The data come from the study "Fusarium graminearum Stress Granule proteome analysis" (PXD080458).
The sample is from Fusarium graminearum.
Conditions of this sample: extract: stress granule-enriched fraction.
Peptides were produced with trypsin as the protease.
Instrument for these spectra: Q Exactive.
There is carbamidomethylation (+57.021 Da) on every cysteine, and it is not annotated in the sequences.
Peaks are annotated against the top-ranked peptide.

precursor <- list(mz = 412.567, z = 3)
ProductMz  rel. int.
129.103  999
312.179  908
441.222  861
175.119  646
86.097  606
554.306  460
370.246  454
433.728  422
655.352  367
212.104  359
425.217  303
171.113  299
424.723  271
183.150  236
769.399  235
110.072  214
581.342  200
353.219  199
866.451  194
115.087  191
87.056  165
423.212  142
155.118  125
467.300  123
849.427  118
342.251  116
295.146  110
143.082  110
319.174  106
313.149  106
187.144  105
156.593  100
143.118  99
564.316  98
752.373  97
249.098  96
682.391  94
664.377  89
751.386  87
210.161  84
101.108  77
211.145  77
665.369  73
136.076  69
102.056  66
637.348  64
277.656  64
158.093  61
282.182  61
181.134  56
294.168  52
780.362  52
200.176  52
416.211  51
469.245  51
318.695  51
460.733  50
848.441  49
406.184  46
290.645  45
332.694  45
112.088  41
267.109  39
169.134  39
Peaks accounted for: 175.119 y1; 312.179 y2; 156.593 y2^2+; 441.222 y3; 554.306 y4; 277.656 y4^2+; 655.352 y5; 769.399 y6; 866.451 y7; 433.728 y7^2+; 469.245 y8^2+; 370.246 b4; 467.300 b5; 581.342 b6; 682.391 b7; 158.093 y1-17; 294.168 y2-18; 423.212 y3-18; 637.348 y5-18; 319.174 y5-18^2+; 751.386 y6-18; 752.373 y6-17; 848.441 y7-18; 849.427 y7-17; 424.723 y7-18^2+; 425.217 y7-17^2+; 460.733 y8-17^2+; 210.161 b2-18; 211.145 b2-17; 282.182 b3-17; 353.219 b4-17; 564.316 b6-17; 664.377 b7-18; 665.369 b7-17; 332.694 b7-18^2+; 101.108 a1; 200.176 a2; 342.251 a4; 115.087 internal-AA-28; 143.082 internal-AA; 143.118 internal-VA-28; 171.113 internal-VA; 212.104 internal-PN; 249.098 internal-EH-18; 267.109 internal-EH; 313.149 internal-PNT; 86.097 Imm-L/I; 87.056 Imm-N; 102.056 Imm-E; 110.072 Imm-H; 112.088 Imm-R-17
ID: KVAAPNTLEHR (confidence 99%)
Mods: none
Molecular formula: C53H90N18O16
Theoretical neutral mass: 1234.6782 Da
Share of listed intensity explained: 83%
Bond coverage: 8 of 10
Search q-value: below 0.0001
Observed mass: 1234.679 Da
Stretches of unproven order: K1-A3